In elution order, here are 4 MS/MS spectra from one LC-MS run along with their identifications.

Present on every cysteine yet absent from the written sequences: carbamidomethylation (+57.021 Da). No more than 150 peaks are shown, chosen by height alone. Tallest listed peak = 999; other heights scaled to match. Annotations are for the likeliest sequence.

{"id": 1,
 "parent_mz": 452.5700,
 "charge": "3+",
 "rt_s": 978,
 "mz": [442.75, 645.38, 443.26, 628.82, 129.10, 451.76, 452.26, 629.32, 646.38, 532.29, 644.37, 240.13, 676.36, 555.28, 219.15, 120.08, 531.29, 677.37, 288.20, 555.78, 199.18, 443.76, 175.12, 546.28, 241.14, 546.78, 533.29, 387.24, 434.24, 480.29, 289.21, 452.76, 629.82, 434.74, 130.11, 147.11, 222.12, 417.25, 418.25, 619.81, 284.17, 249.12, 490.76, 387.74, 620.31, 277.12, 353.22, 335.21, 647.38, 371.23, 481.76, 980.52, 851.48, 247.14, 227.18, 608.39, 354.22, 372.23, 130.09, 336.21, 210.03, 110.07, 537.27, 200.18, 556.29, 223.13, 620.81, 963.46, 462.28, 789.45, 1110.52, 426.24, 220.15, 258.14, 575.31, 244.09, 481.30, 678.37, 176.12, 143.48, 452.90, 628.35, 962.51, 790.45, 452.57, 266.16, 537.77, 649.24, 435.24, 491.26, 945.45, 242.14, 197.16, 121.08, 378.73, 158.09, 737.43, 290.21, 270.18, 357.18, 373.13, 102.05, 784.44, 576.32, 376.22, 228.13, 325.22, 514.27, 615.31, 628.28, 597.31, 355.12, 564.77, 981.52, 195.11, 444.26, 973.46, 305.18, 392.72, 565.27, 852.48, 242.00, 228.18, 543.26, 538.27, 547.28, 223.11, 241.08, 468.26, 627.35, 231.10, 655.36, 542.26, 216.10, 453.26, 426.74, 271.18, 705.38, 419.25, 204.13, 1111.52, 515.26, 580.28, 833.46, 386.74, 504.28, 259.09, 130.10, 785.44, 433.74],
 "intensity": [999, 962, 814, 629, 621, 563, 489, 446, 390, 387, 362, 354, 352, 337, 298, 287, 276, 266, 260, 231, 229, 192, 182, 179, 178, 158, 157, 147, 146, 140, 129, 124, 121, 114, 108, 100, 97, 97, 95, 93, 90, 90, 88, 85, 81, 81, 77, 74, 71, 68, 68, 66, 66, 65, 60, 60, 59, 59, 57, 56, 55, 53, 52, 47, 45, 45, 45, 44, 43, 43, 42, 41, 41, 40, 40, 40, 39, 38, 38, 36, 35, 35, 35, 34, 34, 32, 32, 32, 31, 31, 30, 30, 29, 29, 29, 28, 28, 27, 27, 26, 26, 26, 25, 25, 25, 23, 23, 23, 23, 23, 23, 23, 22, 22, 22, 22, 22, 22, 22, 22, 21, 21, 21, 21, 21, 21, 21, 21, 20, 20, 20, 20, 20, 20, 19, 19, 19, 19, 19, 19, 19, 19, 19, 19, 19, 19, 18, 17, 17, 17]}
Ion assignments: 147.11 is y1+, 284.17 is y2+, 480.29 is y4+, 608.39 is y5+, 737.43 is y6+, 851.48 is y7+, 426.24 is y7++, 980.52 is y8+, 490.76 is y8++, 555.28 is y9++, 628.82 is y10++, 247.14 is b2+, 973.46 is b8+, 129.10 is y1-H2O+, 130.09 is y1-NH3+, 266.16 is y2-H2O+, 462.28 is y4-H2O+, 833.46 is y7-H2O+, 962.51 is y8-H2O+, 481.76 is y8-H2O++, 546.28 is y9-H2O++, 619.81 is y10-H2O++, 219.15 is a2+, 452.57 is precursor+++, 325.22 is int(KPV), 355.12 is int(EEN-H2O), 373.13 is int(EEN), 102.05 is immonium E, 110.07 is immonium H, 120.08 is immonium F, 121.08 is immonium F 13C, 130.11 is y1-H2O+ 13C, 220.15 is a2+ 13C, 426.74 is y7++ 13C, 452.90 is precursor+++ 13C, 481.30 is y4+ 13C, 491.26 is y8++ 13C, 546.78 is y9-H2O++ 13C, 547.28 is y9-H2O++ 13C2, 555.78 is y9++ 13C, 556.29 is y9++ 13C2, 620.31 is y10-H2O++ 13C, 620.81 is y10-H2O++ 13C2, 629.32 is y10++ 13C, 629.82 is y10++ 13C2, 852.48 is y7+ 13C, 981.52 is y8+ 13C
Peptide: VFEENEKPVHK (prob. 0.99)
Mods: none
Elemental formula: C61H94N16O19
Monoisotopic mass: 1354.6881 Da
Mass error: +0.0 ppm
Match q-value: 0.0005

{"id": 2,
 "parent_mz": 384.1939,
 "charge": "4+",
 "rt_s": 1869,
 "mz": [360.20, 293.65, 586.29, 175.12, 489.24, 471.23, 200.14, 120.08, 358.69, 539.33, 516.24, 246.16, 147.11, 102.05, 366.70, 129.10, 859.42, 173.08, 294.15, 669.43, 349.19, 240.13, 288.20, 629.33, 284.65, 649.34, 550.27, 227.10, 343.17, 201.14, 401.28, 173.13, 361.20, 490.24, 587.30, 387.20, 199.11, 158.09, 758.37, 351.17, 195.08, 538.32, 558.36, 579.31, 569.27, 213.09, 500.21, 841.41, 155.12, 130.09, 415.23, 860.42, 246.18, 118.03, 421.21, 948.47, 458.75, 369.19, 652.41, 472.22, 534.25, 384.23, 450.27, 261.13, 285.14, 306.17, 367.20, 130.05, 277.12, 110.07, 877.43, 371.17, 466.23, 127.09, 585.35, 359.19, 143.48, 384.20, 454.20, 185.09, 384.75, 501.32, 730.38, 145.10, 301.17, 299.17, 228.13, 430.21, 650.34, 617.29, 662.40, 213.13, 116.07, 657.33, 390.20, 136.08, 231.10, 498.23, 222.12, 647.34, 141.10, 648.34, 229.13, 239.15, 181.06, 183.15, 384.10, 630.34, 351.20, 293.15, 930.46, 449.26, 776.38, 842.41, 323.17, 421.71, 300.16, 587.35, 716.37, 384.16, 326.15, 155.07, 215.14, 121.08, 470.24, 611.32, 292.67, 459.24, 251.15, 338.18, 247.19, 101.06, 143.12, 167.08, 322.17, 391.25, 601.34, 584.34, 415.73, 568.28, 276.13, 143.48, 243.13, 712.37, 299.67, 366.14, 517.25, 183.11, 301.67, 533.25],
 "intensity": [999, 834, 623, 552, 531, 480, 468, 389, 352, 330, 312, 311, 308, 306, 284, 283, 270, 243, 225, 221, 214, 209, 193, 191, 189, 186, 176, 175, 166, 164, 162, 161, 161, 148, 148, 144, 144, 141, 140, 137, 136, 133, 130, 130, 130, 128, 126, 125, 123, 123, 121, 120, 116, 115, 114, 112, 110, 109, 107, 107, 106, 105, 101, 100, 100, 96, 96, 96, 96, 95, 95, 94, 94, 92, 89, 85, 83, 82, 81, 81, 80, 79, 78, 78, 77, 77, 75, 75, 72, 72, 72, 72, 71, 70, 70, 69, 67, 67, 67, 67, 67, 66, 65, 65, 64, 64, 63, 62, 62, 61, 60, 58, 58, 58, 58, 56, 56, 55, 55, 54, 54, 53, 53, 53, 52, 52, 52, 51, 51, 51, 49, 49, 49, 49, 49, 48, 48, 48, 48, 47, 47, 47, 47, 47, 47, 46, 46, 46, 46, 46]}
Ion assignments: 175.12 is y1+, 246.16 is y2+, 360.20 is y3+, 489.24 is y4+, 586.29 is y5+, 293.65 is y5++, 657.33 is y6+, 758.37 is y7+, 534.25 is b4+, 647.34 is b5+, 776.38 is b6+, 877.43 is b7+, 948.47 is b8+, 158.09 is y1-NH3+, 229.13 is y2-NH3+, 343.17 is y3-NH3+, 471.23 is y4-H2O+, 472.22 is y4-NH3+, 568.28 is y5-H2O+, 569.27 is y5-NH3+, 284.65 is y5-H2O++, 285.14 is y5-NH3++, 240.13 is b2-H2O+, 387.20 is b3-H2O+, 516.24 is b4-H2O+, 629.33 is b5-H2O+, 859.42 is b7-H2O+, 430.21 is b7-H2O++, 930.46 is b8-H2O+, 102.05 is a1+, 199.11 is int(PE-CO), 213.09 is int(ET-H2O), 215.14 is int(EI-CO), 227.10 is int(PE), 231.10 is int(ET), 243.13 is int(EI), 277.12 is int(FE), 390.20 is int(FEI), 120.08 is immonium F, 121.08 is immonium F 13C, 294.15 is y5++ 13C, 361.20 is y3+ 13C, 490.24 is y4+ 13C, 517.25 is b4-H2O+ 13C, 587.30 is y5+ 13C, 630.34 is b5-H2O+ 13C, 860.42 is b7-H2O+ 13C
Peptide: EKFEIETAPENAR (prob. 0.99)
Mods: none
Elemental formula: C66H104N18O24
Monoisotopic mass: 1532.7471 Da
Mass error: -0.4 ppm
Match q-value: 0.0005

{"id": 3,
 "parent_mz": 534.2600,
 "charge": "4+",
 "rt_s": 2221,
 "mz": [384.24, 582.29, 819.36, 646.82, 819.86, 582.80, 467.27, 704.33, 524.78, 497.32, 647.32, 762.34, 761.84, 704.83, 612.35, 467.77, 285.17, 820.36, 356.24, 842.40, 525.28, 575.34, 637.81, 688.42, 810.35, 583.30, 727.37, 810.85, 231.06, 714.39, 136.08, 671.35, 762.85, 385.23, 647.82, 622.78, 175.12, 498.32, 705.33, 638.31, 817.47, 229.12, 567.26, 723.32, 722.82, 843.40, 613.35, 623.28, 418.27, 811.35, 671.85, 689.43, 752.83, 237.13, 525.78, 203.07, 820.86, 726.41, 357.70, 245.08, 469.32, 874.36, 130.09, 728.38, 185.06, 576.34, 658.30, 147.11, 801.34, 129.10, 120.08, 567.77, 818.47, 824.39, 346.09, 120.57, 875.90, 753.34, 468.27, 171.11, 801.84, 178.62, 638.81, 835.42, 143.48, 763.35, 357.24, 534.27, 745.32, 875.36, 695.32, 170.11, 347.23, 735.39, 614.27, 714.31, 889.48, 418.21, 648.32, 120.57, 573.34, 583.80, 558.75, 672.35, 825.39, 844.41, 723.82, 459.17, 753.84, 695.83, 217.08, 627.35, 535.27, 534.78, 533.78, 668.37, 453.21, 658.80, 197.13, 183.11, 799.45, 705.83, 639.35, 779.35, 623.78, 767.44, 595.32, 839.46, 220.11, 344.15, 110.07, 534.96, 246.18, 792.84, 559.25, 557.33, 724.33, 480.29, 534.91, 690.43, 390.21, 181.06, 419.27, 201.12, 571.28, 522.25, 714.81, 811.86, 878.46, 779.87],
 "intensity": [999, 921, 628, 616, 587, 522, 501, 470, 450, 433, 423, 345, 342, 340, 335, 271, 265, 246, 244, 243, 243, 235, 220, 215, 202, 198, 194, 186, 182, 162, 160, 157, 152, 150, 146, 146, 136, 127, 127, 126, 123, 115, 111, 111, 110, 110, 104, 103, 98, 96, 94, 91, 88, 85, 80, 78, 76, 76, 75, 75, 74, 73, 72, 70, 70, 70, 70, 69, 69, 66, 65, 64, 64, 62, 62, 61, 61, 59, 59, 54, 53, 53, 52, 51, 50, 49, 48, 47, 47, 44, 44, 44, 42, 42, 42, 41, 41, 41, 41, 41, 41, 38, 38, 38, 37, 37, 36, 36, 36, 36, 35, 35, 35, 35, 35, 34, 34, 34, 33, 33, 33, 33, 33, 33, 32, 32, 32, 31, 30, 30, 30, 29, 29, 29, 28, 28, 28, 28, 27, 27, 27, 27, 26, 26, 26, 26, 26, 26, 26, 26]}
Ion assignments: 175.12 is y1+, 573.34 is y5+, 467.27 is y8++, 524.78 is y9++, 582.29 is y10++, 646.82 is y11++, 704.33 is y12++, 761.84 is y13++, 819.36 is y14++, 875.90 is y15++, 285.17 is b2+, 384.24 is b3+, 497.32 is b4+, 612.35 is b5+, 727.37 is b6+, 842.40 is b7+, 637.81 is y11-H2O++, 695.32 is y12-H2O++, 752.83 is y13-H2O++, 810.35 is y14-H2O++, 480.29 is b4-NH3+, 595.32 is b5-NH3+, 824.39 is b7-H2O+, 356.24 is a3+, 469.32 is a4+, 201.12 is int(LD-CO), 203.07 is int(DD-CO), 217.08 is int(DE-CO), 229.12 is int(LD), 231.06 is int(DD), 245.08 is int(DE), 344.15 is int(LDD), 346.09 is int(DDD), 459.17 is int(LDDD), 120.08 is immonium F, 357.24 is a3+ 13C, 467.77 is y8++ 13C, 468.27 is y8++ 13C2, 498.32 is b4+ 13C, 525.28 is y9++ 13C, 525.78 is y9++ 13C2, 582.80 is y10++ 13C, 583.30 is y10++ 13C2, 583.80 is y10++ 13C3, 613.35 is b5+ 13C, 638.31 is y11-H2O++ 13C, 638.81 is y11-H2O++ 13C2, 647.32 is y11++ 13C, 647.82 is y11++ 13C2, 648.32 is y11++ 13C3, 695.83 is y12-H2O++ 13C, 704.83 is y12++ 13C, 705.33 is y12++ 13C2, 705.83 is y12++ 13C3, 728.38 is b6+ 13C, 753.34 is y13-H2O++ 13C, 753.84 is y13-H2O++ 13C2, 762.34 is y13++ 13C, 762.85 is y13++ 13C2, 763.35 is y13++ 13C3, 810.85 is y14-H2O++ 13C, 811.35 is y14-H2O++ 13C2, 811.86 is y14-H2O++ 13C3, 819.86 is y14++ 13C, 820.36 is y14++ 13C2, 820.86 is y14++ 13C3, 825.39 is b7-H2O+ 13C, 843.40 is b7+ 13C, 844.41 is b7+ 13C2
Peptide: RQVLDDDEDDGFRSTPLR (prob. 0.99)
Mods: none
Elemental formula: C88H140N28O34
Monoisotopic mass: 2133.0087 Da
Mass error: +1.0 ppm
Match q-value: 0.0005

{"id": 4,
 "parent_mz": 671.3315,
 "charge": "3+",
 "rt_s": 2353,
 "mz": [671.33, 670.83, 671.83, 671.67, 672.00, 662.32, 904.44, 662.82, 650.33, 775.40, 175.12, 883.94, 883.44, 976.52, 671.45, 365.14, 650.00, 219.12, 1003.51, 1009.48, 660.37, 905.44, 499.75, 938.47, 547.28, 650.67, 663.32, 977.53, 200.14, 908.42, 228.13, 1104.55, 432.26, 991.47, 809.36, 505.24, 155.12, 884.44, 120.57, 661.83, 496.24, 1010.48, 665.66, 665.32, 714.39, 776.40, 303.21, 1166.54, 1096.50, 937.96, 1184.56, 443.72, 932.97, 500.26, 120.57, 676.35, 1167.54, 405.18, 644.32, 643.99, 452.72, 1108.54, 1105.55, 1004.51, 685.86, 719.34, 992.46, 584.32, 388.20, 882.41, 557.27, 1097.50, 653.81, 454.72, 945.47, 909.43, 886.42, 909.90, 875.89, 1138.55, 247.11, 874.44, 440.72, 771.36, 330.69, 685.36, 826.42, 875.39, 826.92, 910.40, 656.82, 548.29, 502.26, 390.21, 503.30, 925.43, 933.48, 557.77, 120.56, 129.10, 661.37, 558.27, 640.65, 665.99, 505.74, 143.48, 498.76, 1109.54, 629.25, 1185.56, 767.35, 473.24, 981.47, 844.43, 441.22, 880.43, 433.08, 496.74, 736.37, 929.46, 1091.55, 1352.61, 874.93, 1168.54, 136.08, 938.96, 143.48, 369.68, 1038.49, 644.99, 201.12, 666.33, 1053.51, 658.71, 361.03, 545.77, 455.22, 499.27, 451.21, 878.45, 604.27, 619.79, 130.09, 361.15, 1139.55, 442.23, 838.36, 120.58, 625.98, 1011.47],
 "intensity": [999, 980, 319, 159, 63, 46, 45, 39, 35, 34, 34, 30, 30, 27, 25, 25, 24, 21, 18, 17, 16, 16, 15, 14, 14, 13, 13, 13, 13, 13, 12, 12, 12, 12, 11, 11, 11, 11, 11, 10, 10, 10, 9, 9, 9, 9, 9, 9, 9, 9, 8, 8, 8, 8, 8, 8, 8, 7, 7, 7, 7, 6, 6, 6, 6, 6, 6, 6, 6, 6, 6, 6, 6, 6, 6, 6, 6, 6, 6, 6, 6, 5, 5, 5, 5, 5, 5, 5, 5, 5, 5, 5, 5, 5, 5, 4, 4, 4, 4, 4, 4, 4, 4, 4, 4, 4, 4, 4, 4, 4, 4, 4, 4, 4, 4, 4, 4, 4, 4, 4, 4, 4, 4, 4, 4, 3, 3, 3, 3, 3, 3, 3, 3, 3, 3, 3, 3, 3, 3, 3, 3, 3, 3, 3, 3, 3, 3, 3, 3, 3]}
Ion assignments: 175.12 is y1+, 303.21 is y2+, 432.26 is y3+, 547.28 is y4+, 660.37 is y5+, 330.69 is y5++, 775.40 is y6+, 388.20 is y6++, 904.44 is y7+, 452.72 is y7++, 1003.51 is y8+, 502.26 is y8++, 1104.55 is y9+, 826.42 is y13++, 883.44 is y14++, 932.97 is y15++, 247.11 is b2+, 361.15 is b3+, 809.36 is b6+, 405.18 is b6++, 908.42 is b7+, 454.72 is b7++, 1009.48 is b8+, 505.24 is b8++, 1108.54 is b9+, 1352.61 is b11+, 886.42 is y7-H2O+, 443.72 is y7-H2O++, 736.37 is y12-NH3++, 874.44 is y14-H2O++, 874.93 is y14-NH3++, 844.43 is b7-CH4SO+, 945.47 is b8-CH4SO+, 991.47 is b8-H2O+, 496.24 is b8-H2O++, 545.77 is b9-H2O++, 219.12 is a2+, 880.43 is a7+, 650.00 is precursor-CH4SO+++, 665.32 is precursor-H2O+++, 671.33 is precursor+++, 201.12 is int(VT), 548.29 is int(YREV), 136.08 is immonium Y, 496.74 is b8-H2O++ 13C, 505.74 is b8++ 13C, 650.33 is precursor-CH4SO+++ 13C, 650.67 is precursor-CH4SO+++ 13C2, 661.37 is y5+ 13C, 665.66 is precursor-H2O+++ 13C, 665.99 is precursor-H2O+++ 13C2, 666.33 is precursor-H2O+++ 13C3, 671.67 is precursor+++ 13C, 672.00 is precursor+++ 13C2, 776.40 is y6+ 13C, 826.92 is y13++ 13C, 883.94 is y14++ 13C, 884.44 is y14++ 13C2, 905.44 is y7+ 13C, 909.43 is b7+ 13C, 933.48 is y15++ 13C, 992.46 is b8-H2O+ 13C, 1004.51 is y8+ 13C, 1010.48 is b8+ 13C, 1011.47 is b8+ 13C2, 1105.55 is y9+ 13C, 1109.54 is b9+ 13C
Peptide: M[+15.9949]VNYREVTVEDLDEKR (prob. 0.99)
Mods: oxidation on M1
Elemental formula: C84H138N24O31S
Monoisotopic mass: 2010.9681 Da
Mass error: +2.3 ppm
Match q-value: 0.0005

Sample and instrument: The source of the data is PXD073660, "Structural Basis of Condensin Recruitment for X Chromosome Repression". Sample from Caenorhabditis elegans. Sample conditions: treatment: BS3 cross-linking; dose: 0.5 mM BS3; extract: in-gel trypsin digest of cross-linked bands. enzyme=trypsin. Spectra from Orbitrap Ascend.